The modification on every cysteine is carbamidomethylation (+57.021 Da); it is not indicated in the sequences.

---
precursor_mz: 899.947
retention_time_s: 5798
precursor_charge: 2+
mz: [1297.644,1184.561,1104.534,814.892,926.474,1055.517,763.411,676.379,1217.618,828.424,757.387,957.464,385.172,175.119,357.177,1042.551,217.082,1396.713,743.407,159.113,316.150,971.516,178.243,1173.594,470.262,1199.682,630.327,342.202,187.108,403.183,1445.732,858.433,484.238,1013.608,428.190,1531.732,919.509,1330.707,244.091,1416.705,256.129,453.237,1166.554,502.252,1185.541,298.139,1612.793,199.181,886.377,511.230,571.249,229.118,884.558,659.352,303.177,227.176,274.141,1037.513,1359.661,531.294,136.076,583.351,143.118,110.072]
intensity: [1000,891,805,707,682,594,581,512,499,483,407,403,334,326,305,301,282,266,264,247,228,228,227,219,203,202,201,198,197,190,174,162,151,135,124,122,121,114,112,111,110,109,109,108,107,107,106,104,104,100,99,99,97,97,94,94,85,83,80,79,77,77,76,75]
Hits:
#1 SVSEVLEEYSPYLQR	99%
Modified residues: none | Calculated monoisotopic mass: 1797.8785 Da | Explained intensity: 50% | Cleavages seen: 11 of 14 | Measured neutral mass: 1797.879 Da | Residues the ladder does not order: S1-V2, P11-L13
Fragment assignments: imm. Y = 136.08, a2 = 159.11, y1 = 175.12, b2 = 187.11, int. SE = 217.08, int. EV = 229.12, b3-H2O = 256.13, b3 = 274.14, int. VSE-H2O = 298.14, y2 = 303.18, int. VSE = 316.15, int. EVL = 342.20, b4-H2O = 385.17, b4 = 403.18, b5-H2O = 484.24, b5 = 502.25, y5-NH3 = 659.35, y5 = 676.38, y6 = 763.41, y7 = 926.47, y8-H2O = 1037.51, y8 = 1055.52, y9-H2O = 1166.55, y9 = 1184.56, y10 = 1297.64, y11 = 1396.71, y13 = 1612.79
Probably mixed in: ILQDLLFEAPEVQER/2 at m/z 900.48, with b2 = 227.18, b4 = 470.26, y4 = 531.29, y6 = 757.39, y7 = 828.42, y8 = 957.46, y9 = 1104.53, y10 = 1217.62, y11 = 1330.71, y12 = 1445.73

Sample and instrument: The sample was prepared from Moorella thermoacetica ATCC 39073. The sample: strain: ATCC 39073. The digestion used trypsin. The spectra come from Orbitrap Fusion Lumos, and fragmentation was by HCD.